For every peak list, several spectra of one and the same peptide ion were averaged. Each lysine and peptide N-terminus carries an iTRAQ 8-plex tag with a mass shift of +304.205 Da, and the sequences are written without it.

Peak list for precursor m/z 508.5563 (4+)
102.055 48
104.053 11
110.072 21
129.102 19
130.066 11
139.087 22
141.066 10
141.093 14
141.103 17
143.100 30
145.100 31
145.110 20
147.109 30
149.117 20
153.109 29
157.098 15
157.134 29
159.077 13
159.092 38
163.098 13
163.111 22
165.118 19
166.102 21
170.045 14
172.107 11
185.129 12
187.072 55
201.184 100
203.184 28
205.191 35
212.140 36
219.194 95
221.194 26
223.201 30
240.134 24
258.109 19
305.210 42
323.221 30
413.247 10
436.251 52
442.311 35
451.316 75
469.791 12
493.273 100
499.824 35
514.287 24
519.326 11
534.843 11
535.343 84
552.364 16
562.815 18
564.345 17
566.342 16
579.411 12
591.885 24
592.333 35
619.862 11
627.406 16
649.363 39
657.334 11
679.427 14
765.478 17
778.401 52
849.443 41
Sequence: MGVGEAIADKK, 0.99
Mods: only the fixed ones | Explained intensity: 37% | Backbone bonds with an ion: 9 of 10 | Protein match: Large ribosomal subunit protein uL5 (rplE, P62399) | Location: 38-48
Explained peaks:
102.055  Imm-E
104.053  Imm-M
258.109  int(GEA)
305.210  whole tag
436.251  b1
442.311  y2²⁺
451.316  y1
493.273  b2
499.824  y3²⁺
535.343  y4²⁺
564.345  a3
591.885  y5²⁺
627.406  y6²⁺
649.363  b4
778.401  b5
849.443  b6

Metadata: The sample comes from Escherichia coli. Fragmentation | HCD.